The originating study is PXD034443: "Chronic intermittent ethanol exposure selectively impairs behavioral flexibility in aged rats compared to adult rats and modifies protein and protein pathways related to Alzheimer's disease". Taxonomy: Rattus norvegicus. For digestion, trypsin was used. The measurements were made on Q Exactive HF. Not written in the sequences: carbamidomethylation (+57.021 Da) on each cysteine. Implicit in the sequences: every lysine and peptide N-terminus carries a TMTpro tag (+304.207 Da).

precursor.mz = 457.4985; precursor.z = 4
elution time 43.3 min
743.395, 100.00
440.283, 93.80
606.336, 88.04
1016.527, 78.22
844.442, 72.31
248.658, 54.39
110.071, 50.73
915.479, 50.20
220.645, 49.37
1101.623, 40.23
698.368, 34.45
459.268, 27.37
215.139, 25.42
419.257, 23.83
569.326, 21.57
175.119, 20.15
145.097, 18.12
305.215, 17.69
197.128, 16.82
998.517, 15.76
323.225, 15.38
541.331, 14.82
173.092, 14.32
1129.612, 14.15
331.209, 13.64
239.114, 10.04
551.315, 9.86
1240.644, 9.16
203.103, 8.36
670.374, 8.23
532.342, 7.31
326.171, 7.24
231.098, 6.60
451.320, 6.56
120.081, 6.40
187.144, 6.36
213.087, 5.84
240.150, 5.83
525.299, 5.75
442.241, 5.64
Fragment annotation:
imm H: 110.071
imm F: 120.081
int(TA-CO): 145.097
int(TA): 173.092
y1: 175.119
int(IT-CO): 187.144
int(IT-H2O): 197.128
int(TE-CO): 203.103
int(TE-H2O): 213.087
int(IT): 215.139
int(TE): 231.098
int(TH): 239.114
whole tag: 305.215
y3: 331.209
a1: 440.283
y4-NH3: 442.241
y4: 459.268
a2: 541.331
b2-H2O: 551.315
b2: 569.326
y5: 606.336
a3: 670.374
b3: 698.368
y6: 743.395
y7: 844.442
y8: 915.479
y9-H2O: 998.517
y9: 1016.527
y10: 1129.612
y11-H2O: 1240.644
Peptide candidates:
1. YTEITATHFQGVR (confident, 99%)
Mods: only the fixed ones
Theoretical neutral mass: 1825.9647 Da
Bond coverage: 10 of 12
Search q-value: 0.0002
Species: Rattus norvegicus
Order not fixed by the main ion series: Y1-T2, G11-V12